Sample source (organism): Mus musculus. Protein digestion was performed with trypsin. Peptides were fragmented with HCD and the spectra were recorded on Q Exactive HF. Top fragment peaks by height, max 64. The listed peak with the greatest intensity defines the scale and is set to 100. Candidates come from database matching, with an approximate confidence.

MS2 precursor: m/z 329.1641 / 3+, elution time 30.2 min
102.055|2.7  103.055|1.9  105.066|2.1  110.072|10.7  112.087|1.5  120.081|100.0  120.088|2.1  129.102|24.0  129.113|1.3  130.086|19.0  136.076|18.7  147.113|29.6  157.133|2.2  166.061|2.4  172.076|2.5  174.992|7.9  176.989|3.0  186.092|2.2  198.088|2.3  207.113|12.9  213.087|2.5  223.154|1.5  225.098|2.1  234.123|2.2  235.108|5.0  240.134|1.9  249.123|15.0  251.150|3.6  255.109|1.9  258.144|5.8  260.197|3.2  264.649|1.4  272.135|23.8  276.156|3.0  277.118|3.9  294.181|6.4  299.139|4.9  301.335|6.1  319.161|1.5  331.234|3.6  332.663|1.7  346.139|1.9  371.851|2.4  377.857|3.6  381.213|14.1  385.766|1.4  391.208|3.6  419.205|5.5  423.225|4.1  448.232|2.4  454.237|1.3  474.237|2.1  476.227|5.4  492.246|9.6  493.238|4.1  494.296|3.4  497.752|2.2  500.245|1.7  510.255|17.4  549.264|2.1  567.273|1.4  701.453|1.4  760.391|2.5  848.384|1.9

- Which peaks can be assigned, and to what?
  147.113 y1 +K
276.156 y2 +E
423.225 y3 +F
510.255 y4 +S
567.273 y5 +G
272.135 b2 +RD
419.205 b3 +F
476.227 b4 +G
129.102 y1-H2O
130.086 y1-NH3
258.144 y2-H2O
492.246 y4-H2O
493.238 y4-NH3
549.264 y5-H2O
255.109 b2-NH3
129.113 a1
391.208 a3
448.232 a4
207.113 SF-CO internal
235.108 SF internal
249.123 FE-CO internal
277.118 FE internal
102.055 immonium E
112.087 immonium R-NH3
120.081 immonium F

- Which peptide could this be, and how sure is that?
  1. RDFGSFEK	0.99

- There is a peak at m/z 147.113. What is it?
  Identity of m/z 147.113: y1 - the last residue (K), charge 1+.